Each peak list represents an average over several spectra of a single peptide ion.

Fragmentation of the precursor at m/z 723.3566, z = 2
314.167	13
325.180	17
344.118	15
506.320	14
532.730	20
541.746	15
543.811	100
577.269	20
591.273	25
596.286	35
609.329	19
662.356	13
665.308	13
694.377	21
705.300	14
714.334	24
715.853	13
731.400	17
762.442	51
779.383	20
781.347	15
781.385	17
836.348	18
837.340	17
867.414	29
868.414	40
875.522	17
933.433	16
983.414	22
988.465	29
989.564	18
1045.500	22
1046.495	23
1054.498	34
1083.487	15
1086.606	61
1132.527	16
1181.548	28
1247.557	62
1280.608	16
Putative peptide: VVDSGPNDHIFVF 0.99
PTMs: none
Molecular formula: C67H96N16O20
Theoretical neutral mass: 1444.6987 Da
Share of listed intensity explained: 31%
Bond coverage: 7 of 12
Order not shown by the fragments: P6-D8, H9-F11
Ions assigned: y(11) = 1247.557, y(8) = 988.465, b(11) = 1181.548, b(11)(2+) = 591.273, parent-H2O(2+) = 714.334, y(9) isotope = 1046.495, y(9) = 1045.500, internal PNDHI = 577.269, b(12) = 1280.608, y(10) = 1132.527, b(3) = 314.167, y(12)-NH3(2+) = 665.308, y(5) = 662.356

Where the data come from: The sample under study is from Zea mays. For these spectra the fragmentation method was CID.